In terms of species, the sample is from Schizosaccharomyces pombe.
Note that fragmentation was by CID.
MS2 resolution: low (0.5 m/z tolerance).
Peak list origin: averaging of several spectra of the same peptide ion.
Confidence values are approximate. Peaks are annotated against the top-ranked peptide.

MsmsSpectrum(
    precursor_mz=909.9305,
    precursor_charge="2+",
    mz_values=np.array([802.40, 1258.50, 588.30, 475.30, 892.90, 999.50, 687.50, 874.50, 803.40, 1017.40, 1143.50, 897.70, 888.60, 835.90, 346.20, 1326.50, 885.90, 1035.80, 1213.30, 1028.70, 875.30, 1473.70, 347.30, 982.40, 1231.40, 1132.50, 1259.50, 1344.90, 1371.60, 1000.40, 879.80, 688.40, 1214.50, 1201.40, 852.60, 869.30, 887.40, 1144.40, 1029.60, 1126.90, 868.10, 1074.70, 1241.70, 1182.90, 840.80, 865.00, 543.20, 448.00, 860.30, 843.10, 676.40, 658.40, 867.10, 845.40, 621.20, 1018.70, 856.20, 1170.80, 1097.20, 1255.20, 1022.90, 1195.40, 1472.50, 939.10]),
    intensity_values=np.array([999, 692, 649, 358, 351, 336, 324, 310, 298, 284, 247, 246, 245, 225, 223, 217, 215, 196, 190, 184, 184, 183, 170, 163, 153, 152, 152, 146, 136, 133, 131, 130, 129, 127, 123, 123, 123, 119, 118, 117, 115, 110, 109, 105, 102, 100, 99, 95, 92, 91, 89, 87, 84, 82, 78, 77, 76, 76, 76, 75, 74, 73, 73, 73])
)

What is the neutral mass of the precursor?
First m/z − 1.00728, then × 2: 1817.846 Da.

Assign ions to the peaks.
346.20 y3, 475.30 y4, 588.30 y5, 687.50 y6, 802.40 y7, 1028.70 y9, 1143.50 y10, 1258.50 y11, 1371.60 y12, 448.00 b4, 676.40 b6, 1017.40 b9, 1132.50 b10, 1231.40 b11, 1473.70 b13, 1241.70 y11-NH3, 543.20 b5-H2O, 658.40 b6-H2O, 999.50 b9-H2O, 1326.50 b12-H2O, 688.40 y6 M+1, 803.40 y7 M+1, 1000.40 b9-H2O M+1, 1029.60 y9 M+1, 1144.40 y10 M+1, 1259.50 y11 M+1

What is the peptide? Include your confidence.
1) C(+57.02)DATIDDLIDVLEGNR 99%

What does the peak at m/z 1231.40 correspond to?
m/z 1231.40 is assigned as b11, that is, the first 11 residues (CDATIDDLIDV), charge 1+.

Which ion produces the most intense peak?
The ion observed at m/z 802.40 is y7. It represents the last 7 residues (DVLEGNR), charge 1+.

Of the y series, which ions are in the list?
y3, y4, y5, y6, y7, y9, y10, y11 and y12.

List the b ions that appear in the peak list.
b4, b6, b9, b10, b11 and b13.